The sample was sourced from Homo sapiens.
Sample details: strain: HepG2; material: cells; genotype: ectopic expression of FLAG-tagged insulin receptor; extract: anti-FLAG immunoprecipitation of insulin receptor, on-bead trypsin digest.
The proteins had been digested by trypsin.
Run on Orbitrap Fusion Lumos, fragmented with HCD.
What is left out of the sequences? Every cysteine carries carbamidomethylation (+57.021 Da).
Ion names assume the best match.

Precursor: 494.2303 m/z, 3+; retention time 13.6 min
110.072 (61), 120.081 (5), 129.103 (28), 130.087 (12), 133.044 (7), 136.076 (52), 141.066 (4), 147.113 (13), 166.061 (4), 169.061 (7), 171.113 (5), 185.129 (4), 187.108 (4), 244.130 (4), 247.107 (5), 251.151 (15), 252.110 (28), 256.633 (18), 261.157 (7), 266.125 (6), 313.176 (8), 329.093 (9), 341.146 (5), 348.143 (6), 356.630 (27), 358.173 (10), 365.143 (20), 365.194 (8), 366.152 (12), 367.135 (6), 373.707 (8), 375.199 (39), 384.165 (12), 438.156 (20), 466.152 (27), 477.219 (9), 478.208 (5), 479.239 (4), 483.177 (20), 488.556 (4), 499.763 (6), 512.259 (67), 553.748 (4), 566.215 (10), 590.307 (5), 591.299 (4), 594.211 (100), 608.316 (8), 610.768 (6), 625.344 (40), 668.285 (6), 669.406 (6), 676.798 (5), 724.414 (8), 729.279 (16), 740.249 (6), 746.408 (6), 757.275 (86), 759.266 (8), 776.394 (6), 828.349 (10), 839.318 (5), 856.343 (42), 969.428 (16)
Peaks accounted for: 147.11 (y(1)), 261.16 (y(2)), 375.20 (y(3)), 512.26 (y(4)), 256.63 (y(4)++), 625.34 (y(5)), 313.18 (y(5)++), 724.41 (y(6)), 169.06 (b(2)), 329.09 (b(3)), 466.15 (b(4)), 594.21 (b(5)), 757.28 (b(6)), 856.34 (b(7)), 969.43 (b(8)), 553.75 (b(9)++), 610.77 (b(10)++), 129.10 (y(1)-H2O), 130.09 (y(1)-NH3), 244.13 (y(2)-NH3), 358.17 (y(3)-NH3), 608.32 (y(5)-NH3), 499.76 (y(8)-NH3++), 740.25 (b(6)-NH3), 839.32 (b(7)-NH3), 141.07 (a(2)), 438.16 (a(4)), 566.22 (a(5)), 729.28 (a(6)), 828.35 (a(7)), 488.56 (precursor-NH3+++), 251.15 (IH internal), 252.11 (HN internal), 266.13 (HQ internal), 365.19 (IHN internal), 366.15 (HNN internal), 479.24 (IHNN internal), 483.18 (GCHQ internal), 110.07 (immonium H), 133.04 (immonium C(cam)), 136.08 (immonium Y)
Peptide call: (pyro)-QGCHQYVIHNNK 0.99
Molecular formula: C63H93N21O19S; Monoisotopic mass: 1479.6677 Da; Precursor mass error: +0.9 ppm; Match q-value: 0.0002; Species: Homo sapiens; Order taken from the database: Q1-G2